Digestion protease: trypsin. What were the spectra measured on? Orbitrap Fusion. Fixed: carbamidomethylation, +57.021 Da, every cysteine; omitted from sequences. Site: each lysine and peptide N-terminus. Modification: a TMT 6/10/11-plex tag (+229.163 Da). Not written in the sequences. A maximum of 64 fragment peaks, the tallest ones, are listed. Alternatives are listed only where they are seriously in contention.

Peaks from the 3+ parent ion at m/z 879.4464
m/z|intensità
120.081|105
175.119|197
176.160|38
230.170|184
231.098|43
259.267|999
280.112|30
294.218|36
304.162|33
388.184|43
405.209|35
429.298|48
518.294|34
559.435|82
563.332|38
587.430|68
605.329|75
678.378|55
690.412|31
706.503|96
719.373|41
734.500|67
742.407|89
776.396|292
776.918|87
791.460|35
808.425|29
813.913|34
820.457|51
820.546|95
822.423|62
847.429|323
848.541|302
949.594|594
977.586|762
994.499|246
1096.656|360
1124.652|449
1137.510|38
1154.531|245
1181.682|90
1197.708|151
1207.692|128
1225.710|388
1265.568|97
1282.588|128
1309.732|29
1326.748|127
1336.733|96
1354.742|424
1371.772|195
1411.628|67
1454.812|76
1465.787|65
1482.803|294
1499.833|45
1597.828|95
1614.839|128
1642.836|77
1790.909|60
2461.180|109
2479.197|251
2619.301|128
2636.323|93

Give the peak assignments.
b_4 at 977.586 | a_4 at 949.594 | b_5 at 1124.652 | b_7 at 1354.742 | b_6 at 1225.710 | a_5 at 1096.656 | y_8 at 847.429 | b_3 at 848.541 | b_8 at 1482.803 | y_7 at 776.396 | y_9 at 994.499 | y_10 at 1154.531 | y_1 at 175.119 | tag ion at 230.170 | a_6 at 1197.708 | a_9 at 1614.839 | b_6-H2O at 1207.692 | y_11 at 1282.588 | a_7 at 1326.748 | immonium F at 120.081 | y_11-NH3 at 1265.568 | b_7-H2O at 1336.733 | a_2 at 706.503 | a_3 at 820.546 | precursor at 2636.323 | a_1 at 559.435 | b_9 at 1642.836 | a_8 at 1454.812 | y_5 at 605.329 | b_1 at 587.430 | y_12 at 1411.628 | b_2 at 734.500 | b_8-NH3 at 1465.787 | y_3-NH3 at 388.184 | internal-TE at 231.098 | y_6 at 719.373 | y_10-NH3 at 1137.510 | b_1(2+) at 294.218 | y_3 at 405.209 | y_4 at 518.294 | y_2 at 304.162

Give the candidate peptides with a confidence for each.
KFNEFTEQCFAGNSLTER
Match confidence: confident, 99%

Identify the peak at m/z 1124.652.
The identity of the m/z 1124.652 peak is b_5: the first 5 residues (KFNEF), charge 1+.

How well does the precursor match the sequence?
The computed m/z is 879.4442; the error is therefore +2.6 ppm.

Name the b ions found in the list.
b1, b2, b3, b4, b5, b6, b7, b8 and b9.